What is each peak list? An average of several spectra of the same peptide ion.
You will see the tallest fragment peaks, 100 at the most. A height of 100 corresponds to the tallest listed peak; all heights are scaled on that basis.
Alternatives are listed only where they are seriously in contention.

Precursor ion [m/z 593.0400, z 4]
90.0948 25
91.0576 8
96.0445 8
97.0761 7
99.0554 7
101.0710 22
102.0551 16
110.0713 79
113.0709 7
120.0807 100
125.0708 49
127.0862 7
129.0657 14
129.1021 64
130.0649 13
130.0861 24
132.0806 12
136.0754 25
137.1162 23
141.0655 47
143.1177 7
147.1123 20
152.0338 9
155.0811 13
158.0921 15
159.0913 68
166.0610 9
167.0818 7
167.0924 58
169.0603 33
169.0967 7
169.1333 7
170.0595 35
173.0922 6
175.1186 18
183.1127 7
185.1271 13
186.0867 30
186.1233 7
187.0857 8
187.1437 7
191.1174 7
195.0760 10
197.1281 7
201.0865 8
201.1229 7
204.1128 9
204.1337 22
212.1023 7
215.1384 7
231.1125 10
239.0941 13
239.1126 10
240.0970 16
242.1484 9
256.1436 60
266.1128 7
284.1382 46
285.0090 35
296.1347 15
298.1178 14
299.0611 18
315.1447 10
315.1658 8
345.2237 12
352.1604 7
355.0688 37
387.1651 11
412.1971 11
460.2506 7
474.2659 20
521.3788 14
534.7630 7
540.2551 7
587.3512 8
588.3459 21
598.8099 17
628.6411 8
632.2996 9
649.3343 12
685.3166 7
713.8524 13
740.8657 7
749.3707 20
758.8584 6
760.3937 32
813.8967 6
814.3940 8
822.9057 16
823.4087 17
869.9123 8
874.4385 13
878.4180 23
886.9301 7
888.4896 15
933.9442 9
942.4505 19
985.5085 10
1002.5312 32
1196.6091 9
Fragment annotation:
m/z 147.1123: y1
m/z 204.1337: y2
m/z 167.0924: y3(2+)
m/z 588.3459: y5
m/z 760.3937: y7
m/z 888.4896: y8
m/z 1002.5312: y9
m/z 1196.6091: y10
m/z 598.8099: y10(2+)
m/z 649.3343: y11(2+)
m/z 713.8524: y12(2+)
m/z 749.3707: y13(2+)
m/z 822.9057: y14(2+)
m/z 886.9301: y15(2+)
m/z 186.0867: b2
m/z 129.1021: y1-H2O
m/z 130.0861: y1-NH3
m/z 186.1233: y2-H2O
m/z 315.1658: y3-H2O
m/z 985.5085: y9-NH3
m/z 740.8657: y13-NH3(2+)
m/z 813.8967: y14-H2O(2+)
m/z 814.3940: y14-NH3(2+)
m/z 878.4180: y15-NH3(2+)
m/z 942.4505: y16-NH3(2+)
m/z 169.0603: b2-NH3
m/z 266.1128: b3-NH3
m/z 158.0921: a2
m/z 173.0922: AE-CO internal
m/z 201.0865: AE internal
m/z 212.1023: NP internal
m/z 256.1436: PW-CO internal
m/z 284.1382: PW internal
m/z 296.1347: TH(+57.02) internal
m/z 315.1447: WQ internal
m/z 412.1971: PWQ internal
m/z 540.2551: PWQQ internal
m/z 101.0710: Q immonium
m/z 102.0551: E immonium
m/z 110.0713: H immonium
m/z 120.0807: F immonium
m/z 159.0913: W immonium
m/z 823.4087: y14(2+) iso1
Rank 1: ANPWQQFAETH(+57.02)NKGDRVEGK - 0.98
Monoisotopic mass: 2368.1309 Da; Source protein: Small ribosomal subunit protein bS1 (rpsA, P0AG67); Order not fixed by the main ion series: A1-N2, P3-Q5, G14-D15, R16-V17

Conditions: Organism of origin: Escherichia coli. The method of fragmentation was HCD.